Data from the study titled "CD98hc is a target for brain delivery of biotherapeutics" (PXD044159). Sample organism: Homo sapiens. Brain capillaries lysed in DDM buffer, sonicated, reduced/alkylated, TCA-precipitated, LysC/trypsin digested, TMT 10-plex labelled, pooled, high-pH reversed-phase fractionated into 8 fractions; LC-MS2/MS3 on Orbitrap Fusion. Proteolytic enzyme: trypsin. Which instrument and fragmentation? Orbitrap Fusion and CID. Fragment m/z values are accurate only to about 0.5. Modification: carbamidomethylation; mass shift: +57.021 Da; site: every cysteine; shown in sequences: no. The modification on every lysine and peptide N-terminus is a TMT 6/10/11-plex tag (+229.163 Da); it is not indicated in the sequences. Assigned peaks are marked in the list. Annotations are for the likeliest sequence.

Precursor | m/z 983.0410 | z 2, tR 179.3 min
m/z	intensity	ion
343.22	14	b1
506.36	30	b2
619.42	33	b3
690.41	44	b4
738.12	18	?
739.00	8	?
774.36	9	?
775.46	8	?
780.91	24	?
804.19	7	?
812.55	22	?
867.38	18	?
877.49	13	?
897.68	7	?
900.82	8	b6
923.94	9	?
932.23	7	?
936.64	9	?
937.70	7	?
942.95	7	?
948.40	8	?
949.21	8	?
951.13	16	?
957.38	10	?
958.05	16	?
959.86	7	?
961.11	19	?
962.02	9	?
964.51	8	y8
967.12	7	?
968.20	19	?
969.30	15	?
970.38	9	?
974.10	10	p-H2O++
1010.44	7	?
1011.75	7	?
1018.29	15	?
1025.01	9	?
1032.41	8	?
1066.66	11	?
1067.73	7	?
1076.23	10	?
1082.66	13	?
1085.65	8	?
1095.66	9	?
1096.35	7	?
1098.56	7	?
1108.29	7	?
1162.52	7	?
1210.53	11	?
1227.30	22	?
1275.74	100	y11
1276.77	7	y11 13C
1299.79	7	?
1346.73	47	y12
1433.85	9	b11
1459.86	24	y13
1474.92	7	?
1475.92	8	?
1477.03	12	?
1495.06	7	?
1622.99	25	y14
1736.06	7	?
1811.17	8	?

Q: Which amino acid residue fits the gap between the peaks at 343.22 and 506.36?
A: They sit 163.14 apart, and that matches tyrosine (Y) (residue mass 163.06).

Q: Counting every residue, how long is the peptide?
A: Residue count: 15.

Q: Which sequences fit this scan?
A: LYLAPLTTCGNLPFR [98%]

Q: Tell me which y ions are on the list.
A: y8, y11, y12, y13 and y14.

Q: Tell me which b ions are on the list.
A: b1, b2, b3, b4, b6 and b11.